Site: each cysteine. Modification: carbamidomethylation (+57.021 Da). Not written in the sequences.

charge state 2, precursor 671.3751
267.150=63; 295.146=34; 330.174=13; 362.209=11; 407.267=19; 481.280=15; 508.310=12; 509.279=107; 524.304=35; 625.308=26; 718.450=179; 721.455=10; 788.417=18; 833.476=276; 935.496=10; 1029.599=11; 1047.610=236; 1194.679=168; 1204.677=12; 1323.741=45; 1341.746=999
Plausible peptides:
* FFK[hydroxyisobutyryl]DPLTFLK	strong, 90%
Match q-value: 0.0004
Residues the ladder does not order: P5-L6, F8-K10
Annotated peaks: 407.267 (y3) | 508.310 (y4) | 718.450 (y6) | 833.476 (y7) | 1047.610 (y8) | 524.304 (y8^2) | 1194.679 (y9) | 295.146 (b2) | 509.279 (b3) | 935.496 (b7) | 1029.599 (y8-H2O) | 267.150 (a2) | 481.280 (a3) | 1341.746 (p) | 362.209 (int(FK[hydroxyisobutyryl]))

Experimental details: In terms of species, the sample is from Mus musculus. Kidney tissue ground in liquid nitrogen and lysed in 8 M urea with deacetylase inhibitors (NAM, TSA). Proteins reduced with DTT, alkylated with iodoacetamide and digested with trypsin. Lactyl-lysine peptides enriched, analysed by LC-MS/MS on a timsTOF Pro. Recorded for this sample: material: kidney. Peptides were generated by digestion with trypsin. Acquisition instrument: timsTOF Pro. Processing: isotope clusters collapsed and converted to charge 1; other peaks left as measured.